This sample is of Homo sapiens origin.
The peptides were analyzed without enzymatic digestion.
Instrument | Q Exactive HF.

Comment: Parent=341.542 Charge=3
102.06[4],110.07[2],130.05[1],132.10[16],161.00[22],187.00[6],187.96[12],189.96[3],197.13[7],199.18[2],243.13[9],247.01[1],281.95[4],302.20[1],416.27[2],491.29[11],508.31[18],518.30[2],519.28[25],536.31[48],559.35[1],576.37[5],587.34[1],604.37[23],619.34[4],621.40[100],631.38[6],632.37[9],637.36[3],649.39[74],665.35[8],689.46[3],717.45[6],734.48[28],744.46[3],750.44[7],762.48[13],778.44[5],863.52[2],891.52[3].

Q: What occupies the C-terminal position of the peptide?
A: Leucine or isoleucine [L/I].

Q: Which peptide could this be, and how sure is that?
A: KRGGHLLEL
ID confidence: confident

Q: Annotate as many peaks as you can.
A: 621.40 [a6], 649.39 [b6], 536.31 [b5], 734.48 [a7], 519.28 [b5-NH3], 508.31 [a5], 132.10 [y1], 762.48 [b7], 243.13 [y2-H2O], 632.37 [b6-NH3], 631.38 [b6-H2O], 102.06 [imm. E], 891.52 [b8], 744.46 [b7-H2O], 518.30 [b5-H2O], 863.52 [a8], 110.07 [imm. H]